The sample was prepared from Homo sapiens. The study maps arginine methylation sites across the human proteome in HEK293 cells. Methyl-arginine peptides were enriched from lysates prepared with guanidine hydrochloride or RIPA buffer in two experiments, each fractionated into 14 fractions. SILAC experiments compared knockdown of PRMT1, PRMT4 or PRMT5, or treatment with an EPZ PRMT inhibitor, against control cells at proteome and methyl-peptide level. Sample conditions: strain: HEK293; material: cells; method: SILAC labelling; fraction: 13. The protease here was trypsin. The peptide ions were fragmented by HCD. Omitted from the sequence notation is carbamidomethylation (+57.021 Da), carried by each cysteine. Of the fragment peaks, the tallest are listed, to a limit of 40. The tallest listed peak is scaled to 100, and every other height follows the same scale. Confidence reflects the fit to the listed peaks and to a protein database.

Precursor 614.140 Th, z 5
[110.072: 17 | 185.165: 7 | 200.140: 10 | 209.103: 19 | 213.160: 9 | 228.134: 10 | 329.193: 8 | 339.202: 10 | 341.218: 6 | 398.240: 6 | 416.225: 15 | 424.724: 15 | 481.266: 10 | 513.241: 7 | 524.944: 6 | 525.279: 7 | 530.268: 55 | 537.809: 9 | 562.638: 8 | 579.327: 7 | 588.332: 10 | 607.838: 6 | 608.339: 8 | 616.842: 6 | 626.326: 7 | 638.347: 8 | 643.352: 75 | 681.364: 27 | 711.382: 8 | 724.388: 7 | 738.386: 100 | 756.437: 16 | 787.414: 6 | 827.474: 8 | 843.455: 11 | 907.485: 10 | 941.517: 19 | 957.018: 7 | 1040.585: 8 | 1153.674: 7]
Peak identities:
m/z 329.193: y3 +GPR
m/z 416.225: y4 +S
m/z 530.268: y5 +N
m/z 643.352: y6 +I
m/z 756.437: y7 +I
m/z 827.474: y8 +A
m/z 941.517: y9 +N
m/z 1040.585: y10 +V
m/z 1153.674: y11 +L
m/z 209.103: b2 +HA
m/z 711.382: b6
m/z 424.724: b7++ +H
m/z 481.266: b8++ +L
m/z 537.809: b9++ +L
m/z 588.332: b10++ +T
m/z 616.842: b11++ +G
m/z 681.364: b12++ +E
m/z 738.386: b13++ +N
m/z 524.944: b14+++ +P
m/z 843.455: b15++ +L
m/z 562.638: b15+++
m/z 907.485: b16++ +Q
m/z 957.018: b17++ +V
m/z 638.347: b17+++
m/z 513.241: y5-NH3
m/z 626.326: y6-NH3
m/z 579.327: b10-H2O++
m/z 607.838: b11-H2O++
m/z 185.165: internal VL-CO
m/z 200.140: internal QV-CO
m/z 213.160: internal VL
m/z 228.134: internal QV
m/z 339.202: internal PLQ
m/z 341.218: internal LQV
m/z 398.240: internal LVNA
m/z 110.072: immonium H
m/z 525.279: b14+++ isotope
m/z 608.339: b11-H2O++ isotope
Call: HAFEIIHLLTGENPLQVLVNAIINSGPR picked at isotope +1
Chance of being right: 80%
Not ruled out: HAFEIIHLLTGENPLQ(deam)VLVNAIINSGPR - 5%
From protein: Small ribosomal subunit protein uS7 (RPS5, P46782)
Protein positions: 95-122
Measured neutral mass: 3065.664 Da (M+1 peak)